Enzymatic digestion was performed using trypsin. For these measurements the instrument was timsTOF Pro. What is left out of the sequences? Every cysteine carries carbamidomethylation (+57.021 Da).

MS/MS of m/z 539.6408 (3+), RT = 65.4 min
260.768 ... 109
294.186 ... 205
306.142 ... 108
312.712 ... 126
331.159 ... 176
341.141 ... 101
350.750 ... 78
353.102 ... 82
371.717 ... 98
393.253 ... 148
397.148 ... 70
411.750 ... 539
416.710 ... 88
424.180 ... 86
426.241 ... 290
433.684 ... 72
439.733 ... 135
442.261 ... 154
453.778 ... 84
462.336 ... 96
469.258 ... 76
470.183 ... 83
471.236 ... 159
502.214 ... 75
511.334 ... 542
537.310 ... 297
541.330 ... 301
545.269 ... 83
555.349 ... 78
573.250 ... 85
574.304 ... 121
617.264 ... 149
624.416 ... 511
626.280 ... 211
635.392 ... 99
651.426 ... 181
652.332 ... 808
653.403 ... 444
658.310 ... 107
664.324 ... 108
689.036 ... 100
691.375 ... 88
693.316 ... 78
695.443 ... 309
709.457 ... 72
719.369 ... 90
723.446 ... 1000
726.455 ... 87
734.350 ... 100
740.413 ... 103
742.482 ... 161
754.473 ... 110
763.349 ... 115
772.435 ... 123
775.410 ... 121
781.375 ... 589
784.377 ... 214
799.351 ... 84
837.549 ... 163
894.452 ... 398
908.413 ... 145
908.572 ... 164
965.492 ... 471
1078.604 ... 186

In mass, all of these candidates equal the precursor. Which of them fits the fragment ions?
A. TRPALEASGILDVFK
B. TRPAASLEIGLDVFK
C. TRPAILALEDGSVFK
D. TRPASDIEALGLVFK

Choice C (TRPAILALEDGSVFK).

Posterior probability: 99%
What each peak is: 294.186 (y2), 393.253 (y3), 426.241 (b4), 537.310 (y5), 635.392 (b6-NH3), 652.332 (y6), 723.446 (b7), 763.349 (y7-H2O), 781.375 (y7), 894.452 (y8), 965.492 (y9)